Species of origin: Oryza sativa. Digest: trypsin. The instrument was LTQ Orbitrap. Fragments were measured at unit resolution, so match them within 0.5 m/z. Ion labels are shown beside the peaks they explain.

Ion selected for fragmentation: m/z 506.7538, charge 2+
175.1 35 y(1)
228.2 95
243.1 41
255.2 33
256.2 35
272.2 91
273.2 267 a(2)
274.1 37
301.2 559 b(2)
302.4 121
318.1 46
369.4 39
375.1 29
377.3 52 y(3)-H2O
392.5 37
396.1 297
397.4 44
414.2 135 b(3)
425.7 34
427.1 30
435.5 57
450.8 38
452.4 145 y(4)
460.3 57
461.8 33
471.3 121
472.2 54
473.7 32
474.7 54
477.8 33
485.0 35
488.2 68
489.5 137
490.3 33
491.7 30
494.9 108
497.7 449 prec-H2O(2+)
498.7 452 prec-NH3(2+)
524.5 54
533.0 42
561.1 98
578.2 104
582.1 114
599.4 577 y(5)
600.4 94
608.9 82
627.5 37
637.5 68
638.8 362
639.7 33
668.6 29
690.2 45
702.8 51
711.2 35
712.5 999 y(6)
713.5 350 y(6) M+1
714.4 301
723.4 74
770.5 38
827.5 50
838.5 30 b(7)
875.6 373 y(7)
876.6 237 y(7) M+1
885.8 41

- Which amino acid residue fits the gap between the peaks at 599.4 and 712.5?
  A difference of 113.1 is observed; it matches leucine or isoleucine (L/I), residue mass 113.1.

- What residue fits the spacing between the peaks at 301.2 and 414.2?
  It works out to 113.0, which fits leucine or isoleucine (L/I) (residue mass 113.1).

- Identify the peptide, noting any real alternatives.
  HYIFGGYR
Probability correct: 0.98

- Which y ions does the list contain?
  y1, y4, y5, y6 and y7.

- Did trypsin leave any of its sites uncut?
  None were missed.

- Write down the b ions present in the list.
  b2, b3 and b7.